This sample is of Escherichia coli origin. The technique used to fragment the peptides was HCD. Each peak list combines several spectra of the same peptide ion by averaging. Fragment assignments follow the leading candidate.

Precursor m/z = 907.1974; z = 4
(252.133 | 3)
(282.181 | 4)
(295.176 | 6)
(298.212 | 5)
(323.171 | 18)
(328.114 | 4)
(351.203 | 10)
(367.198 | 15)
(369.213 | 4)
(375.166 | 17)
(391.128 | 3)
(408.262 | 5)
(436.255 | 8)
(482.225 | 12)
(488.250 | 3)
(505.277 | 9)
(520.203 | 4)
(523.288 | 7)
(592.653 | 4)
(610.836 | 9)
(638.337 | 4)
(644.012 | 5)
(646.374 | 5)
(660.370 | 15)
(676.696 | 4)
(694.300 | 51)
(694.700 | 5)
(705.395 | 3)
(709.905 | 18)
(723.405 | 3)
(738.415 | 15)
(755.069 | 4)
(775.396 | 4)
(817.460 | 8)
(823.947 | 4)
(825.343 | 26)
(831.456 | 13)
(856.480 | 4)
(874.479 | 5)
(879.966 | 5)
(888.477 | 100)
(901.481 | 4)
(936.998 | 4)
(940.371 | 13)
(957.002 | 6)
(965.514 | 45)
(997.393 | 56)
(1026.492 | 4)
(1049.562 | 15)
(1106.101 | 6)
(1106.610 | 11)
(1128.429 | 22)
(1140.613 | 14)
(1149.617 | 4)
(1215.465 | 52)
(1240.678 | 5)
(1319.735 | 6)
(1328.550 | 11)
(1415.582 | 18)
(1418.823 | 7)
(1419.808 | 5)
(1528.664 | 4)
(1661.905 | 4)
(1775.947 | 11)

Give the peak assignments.
y3+ +GYK 367.198; y4+ +D 482.225; y6+ +PD 694.300; y7+ +M 825.343; y8+ +D 940.371; y9+ +G 997.393; y10+ +M 1128.429; y11+ +S 1215.465; y12+ +I 1328.550; y13+ +S 1415.582; y14+ +L 1528.664; b3+ +IIA 298.212; b8+ 856.480; b11++ +HLN 610.836; b12+ +V 1319.735; b12++ 660.370; b13++ +V 709.905; b14++ +G 738.415; b15+ +W 1661.905; b15++ 831.456; b16+ +N 1775.947; b16++ 888.477; b16+++ 592.653; b17++ +P 936.998; b18++ +G 965.514; b18+++ 644.012; b20++ +PA 1049.562; b21++ +L 1106.101; b22++ +S 1149.617; b16-NH3++ 879.966; b18-NH3++ 957.002; b22-H2O++ 1140.613; b24-H2O++ 1240.678; internal-PGP 252.133; internal-PAL 282.181; internal-PGPA 323.171; internal-PDD 328.114; internal-PALS 369.213; internal-SMGD 391.128; internal-PGPAL 436.255; internal-PGPALS 523.288; b21++ isotope 1106.610

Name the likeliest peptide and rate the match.
IIAVGHQHHLNVVGWNPGPALSISMGDMPDDGYK - 0.99

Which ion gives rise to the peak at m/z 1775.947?
The peak at m/z 1775.947 is b16+: the first 16 residues (IIAVGHQHHLNVVGWN), charge 1+.

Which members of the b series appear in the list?
b3, b8, b11, b12, b13, b14, b15, b16, b17, b18, b20, b21 and b22.

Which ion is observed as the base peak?
The signal at m/z 888.477 corresponds to b16++, namely the first 16 residues (IIAVGHQHHLNVVGWN), charge 2+.

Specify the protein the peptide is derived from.
Putative glucose-6-phosphate 1-epimerase (yeaD, P39173), residues 228 to 261.